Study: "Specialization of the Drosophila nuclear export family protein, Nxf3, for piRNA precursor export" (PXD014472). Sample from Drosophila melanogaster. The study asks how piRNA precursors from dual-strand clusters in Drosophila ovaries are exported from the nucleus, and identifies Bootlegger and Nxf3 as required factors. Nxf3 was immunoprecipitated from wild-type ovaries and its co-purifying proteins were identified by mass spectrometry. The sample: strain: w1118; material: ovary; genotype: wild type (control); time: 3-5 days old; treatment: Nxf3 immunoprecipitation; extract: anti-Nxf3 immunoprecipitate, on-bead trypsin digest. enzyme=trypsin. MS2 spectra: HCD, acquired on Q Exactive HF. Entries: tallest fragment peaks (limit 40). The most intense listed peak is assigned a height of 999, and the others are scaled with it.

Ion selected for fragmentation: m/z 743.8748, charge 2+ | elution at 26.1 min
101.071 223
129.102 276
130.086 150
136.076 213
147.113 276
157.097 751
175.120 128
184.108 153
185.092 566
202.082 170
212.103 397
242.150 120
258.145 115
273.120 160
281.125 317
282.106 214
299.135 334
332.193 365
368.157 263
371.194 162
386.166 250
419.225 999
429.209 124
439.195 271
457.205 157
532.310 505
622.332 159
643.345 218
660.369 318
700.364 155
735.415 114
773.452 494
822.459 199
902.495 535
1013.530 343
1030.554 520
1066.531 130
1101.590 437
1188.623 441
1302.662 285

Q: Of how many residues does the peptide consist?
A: It has 14 residues.

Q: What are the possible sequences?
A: SPNSAQELQISGQK (prob. 0.90)

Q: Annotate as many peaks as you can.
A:
147.113	y1
332.193	y3
419.225	y4
532.310	y5
660.369	y6
773.452	y7
902.495	y8
1030.554	y9
1101.590	y10
1188.623	y11
1302.662	y12
700.364	y13++
185.092	b2
299.135	b3
386.166	b4
457.205	b5
129.102	y1-H2O
130.086	y1-NH3
258.145	y2-NH3
643.345	y6-NH3
1013.530	y9-NH3
281.125	b3-H2O
282.106	b3-NH3
368.157	b4-H2O
439.195	b5-H2O
157.097	a2
429.209	a5
184.108	internal-PN-CO
202.082	internal-NS
212.103	internal-PN
242.150	internal-LQ
273.120	internal-NSA
371.194	internal-QEL
101.071	immonium Q

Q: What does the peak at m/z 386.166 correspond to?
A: Assignment for m/z 386.166: b4, i.e. the first 4 residues (SPNS), charge 1+.